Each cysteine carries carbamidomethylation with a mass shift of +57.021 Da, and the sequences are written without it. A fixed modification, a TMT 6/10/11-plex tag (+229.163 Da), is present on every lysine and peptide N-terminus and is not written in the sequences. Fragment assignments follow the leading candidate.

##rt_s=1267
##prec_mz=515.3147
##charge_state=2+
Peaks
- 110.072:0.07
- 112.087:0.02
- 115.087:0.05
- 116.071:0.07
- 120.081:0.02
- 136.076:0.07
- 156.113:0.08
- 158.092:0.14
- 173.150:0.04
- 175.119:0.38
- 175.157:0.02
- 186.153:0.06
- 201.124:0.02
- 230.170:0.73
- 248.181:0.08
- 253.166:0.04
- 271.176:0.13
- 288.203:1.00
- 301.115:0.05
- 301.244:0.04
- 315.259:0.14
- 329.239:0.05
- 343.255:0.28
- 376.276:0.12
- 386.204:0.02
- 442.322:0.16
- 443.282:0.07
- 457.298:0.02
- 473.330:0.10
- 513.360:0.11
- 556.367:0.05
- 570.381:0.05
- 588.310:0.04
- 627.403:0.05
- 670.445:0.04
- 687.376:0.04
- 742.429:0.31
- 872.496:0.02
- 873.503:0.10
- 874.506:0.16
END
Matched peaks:
mz,ion
175.12,y1 +R
288.20,y2 +L
588.31,y6
687.38,y7 +V
343.26,b1 +L
442.32,b2 +V
513.36,b3 +A
570.38,b4 +G
627.40,b5 +G
742.43,b6 +D
158.09,y1-NH3
271.18,y2-NH3
386.20,y3-NH3
315.26,a1
301.12,AGGD internal
112.09,R-NH3 immonium
230.17,cleaved tag
Interpretation: LVAGGDLR (prob. 0.99)
Chemical formula: C42[13C]4H81N12[15N]O13 | Monoisotopic mass: 1028.6181 Da | Precursor mass error: -3.2 ppm | Backbone bonds with an ion: 7 of 7 | Species: Danio rerio | Precursor neutral mass: 1028.615 Da

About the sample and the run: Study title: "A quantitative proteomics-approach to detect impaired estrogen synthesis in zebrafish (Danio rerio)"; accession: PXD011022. The biological material was derived from Danio rerio. Experimental condition: material: testis; time: 21 days exposure. Proteins were subjected to digestion with trypsin. Acquisition was done on Q Exactive.